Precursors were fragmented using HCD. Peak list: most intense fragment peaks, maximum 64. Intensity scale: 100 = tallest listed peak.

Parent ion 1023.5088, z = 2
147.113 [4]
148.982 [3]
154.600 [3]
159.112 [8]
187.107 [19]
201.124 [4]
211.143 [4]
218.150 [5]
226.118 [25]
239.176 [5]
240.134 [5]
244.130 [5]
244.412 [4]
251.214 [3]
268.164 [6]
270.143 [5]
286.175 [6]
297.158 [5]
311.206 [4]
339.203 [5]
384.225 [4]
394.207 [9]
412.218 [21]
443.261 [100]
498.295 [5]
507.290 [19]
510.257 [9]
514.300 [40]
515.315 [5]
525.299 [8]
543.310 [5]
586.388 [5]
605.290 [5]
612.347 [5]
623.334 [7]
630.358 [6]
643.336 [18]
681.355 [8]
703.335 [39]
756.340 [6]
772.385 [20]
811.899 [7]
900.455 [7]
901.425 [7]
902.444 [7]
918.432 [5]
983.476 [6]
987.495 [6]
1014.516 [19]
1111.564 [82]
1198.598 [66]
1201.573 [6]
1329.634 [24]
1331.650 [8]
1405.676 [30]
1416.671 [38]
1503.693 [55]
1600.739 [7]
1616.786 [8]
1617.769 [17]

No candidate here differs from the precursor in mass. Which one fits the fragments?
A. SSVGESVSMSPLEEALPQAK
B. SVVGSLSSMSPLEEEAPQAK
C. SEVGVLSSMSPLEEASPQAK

Answer: B
Matched b and y ions by option: 3 for A, 17 for B and 3 for C.

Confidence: almost certain
What each peak is:
| m/z | ion |
|---|---|
| 147.113 | y1 |
| 218.150 | y2 |
| 443.261 | y4 |
| 514.300 | y5 |
| 643.336 | y6 |
| 772.385 | y7 |
| 901.425 | y8 |
| 1014.516 | y9 |
| 1111.564 | y10 |
| 1198.598 | y11 |
| 1329.634 | y12 |
| 1416.671 | y13 |
| 1503.693 | y14 |
| 1616.786 | y15 |
| 187.107 | b2 |
| 286.175 | b3 |
| 543.310 | b6 |
| 201.124 | y2-NH3 |
| 268.164 | b3-H2O |
| 412.218 | b5-H2O |
| 525.299 | b6-H2O |
| 159.112 | a2 |
| 211.143 | internal-PL |
| 226.118 | internal-PQ |
| 244.130 | internal-VGS |
| 297.158 | internal-APQ |